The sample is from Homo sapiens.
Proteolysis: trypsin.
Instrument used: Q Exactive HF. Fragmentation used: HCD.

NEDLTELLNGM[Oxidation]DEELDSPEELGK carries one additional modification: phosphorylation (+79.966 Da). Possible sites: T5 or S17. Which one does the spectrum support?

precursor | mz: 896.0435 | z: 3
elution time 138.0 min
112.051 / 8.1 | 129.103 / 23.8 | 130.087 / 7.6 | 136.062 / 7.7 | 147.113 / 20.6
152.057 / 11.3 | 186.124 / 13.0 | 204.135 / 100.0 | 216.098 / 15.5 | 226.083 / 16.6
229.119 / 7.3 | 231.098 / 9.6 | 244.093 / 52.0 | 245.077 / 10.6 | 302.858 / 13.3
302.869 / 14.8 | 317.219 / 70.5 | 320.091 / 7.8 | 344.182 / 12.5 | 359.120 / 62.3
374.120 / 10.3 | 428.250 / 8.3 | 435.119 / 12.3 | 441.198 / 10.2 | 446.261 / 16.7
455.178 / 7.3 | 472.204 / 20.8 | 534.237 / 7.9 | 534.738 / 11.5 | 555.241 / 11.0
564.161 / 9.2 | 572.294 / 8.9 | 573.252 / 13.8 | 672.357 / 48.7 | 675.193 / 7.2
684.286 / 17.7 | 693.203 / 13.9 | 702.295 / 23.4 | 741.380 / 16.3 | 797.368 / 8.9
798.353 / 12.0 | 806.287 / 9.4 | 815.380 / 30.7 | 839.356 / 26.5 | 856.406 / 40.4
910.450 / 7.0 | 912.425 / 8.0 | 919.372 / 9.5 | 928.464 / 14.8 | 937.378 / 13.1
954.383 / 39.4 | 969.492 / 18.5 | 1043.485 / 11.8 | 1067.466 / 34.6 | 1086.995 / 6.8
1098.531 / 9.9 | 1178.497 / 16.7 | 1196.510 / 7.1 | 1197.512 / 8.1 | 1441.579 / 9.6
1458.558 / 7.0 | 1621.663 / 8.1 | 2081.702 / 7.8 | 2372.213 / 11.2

Supporting ion data: b7+ at 815.380, y8+ at 954.383 and y9+ at 1067.466. Fit: S17, not T5. NEDLTELLNGM[Oxidation]DEELDS[Phospho]PEELGK, with S17 as the site.

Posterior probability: 90%
Peak annotations:
129.103  y1-H2O+
130.087  y1-NH3+
147.113  y1+
186.124  y2-H2O+
204.135  y2+
216.098  a2+
226.083  b2-H2O+
229.119  int(DL)
231.098  int(TE)
244.093  b2+
245.077  int(ED)
317.219  y3+
320.091  int(GM[Oxidation]D)
344.182  int(LTE)
359.120  b3+
374.120  int(DEE)
428.250  y4-H2O+
446.261  y4+
455.178  b4-NH3+
472.204  b4+
534.237  y9++
555.241  b5-H2O+
573.252  b5+
672.357  y6+
684.286  b6-H2O+
702.295  b6+
741.380  y7-H3PO4+
797.368  b7-H2O+
798.353  b7-NH3+
815.380  b7+
839.356  y7+
856.406  y8-H3PO4+
910.450  b8-H2O+
928.464  b8+
954.383  y8+
969.492  y9-H3PO4+
1067.466  y9+
1098.531  y10-H3PO4+
1178.497  y10-H2O+
1196.510  y10+
1197.512  y10+ iso1